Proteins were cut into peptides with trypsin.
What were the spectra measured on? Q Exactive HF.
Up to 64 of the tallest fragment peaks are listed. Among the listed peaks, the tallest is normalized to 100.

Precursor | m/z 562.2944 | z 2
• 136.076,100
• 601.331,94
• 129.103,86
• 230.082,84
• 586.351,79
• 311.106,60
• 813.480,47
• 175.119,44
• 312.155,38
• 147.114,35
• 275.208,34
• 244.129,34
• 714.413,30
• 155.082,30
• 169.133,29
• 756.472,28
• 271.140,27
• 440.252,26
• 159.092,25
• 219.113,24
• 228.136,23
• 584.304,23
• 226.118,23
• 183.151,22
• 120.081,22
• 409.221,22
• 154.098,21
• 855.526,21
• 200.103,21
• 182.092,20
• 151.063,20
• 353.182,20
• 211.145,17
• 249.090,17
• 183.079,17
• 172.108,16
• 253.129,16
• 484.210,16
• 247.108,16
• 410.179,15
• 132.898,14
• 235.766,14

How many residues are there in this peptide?
9 residues long.

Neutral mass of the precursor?
The m/z less the proton mass (1.00728), all multiplied by 2, is 1122.574 Da.

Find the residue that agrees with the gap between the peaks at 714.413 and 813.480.
The gap is 99.067, which matches valine (V), residue mass 99.068.

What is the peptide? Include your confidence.
YM[Oxidation]VIPISER
Estimated probability: 95%
Next best: -

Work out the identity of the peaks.
136.076: imm. Y | 175.119: y1 | 244.129: y4-NH3++ | 247.108: b2-CH4SO | 311.106: b2 | 410.179: b3 | 584.304: y5-NH3 | 601.331: y5 | 714.413: y6 | 813.480: y7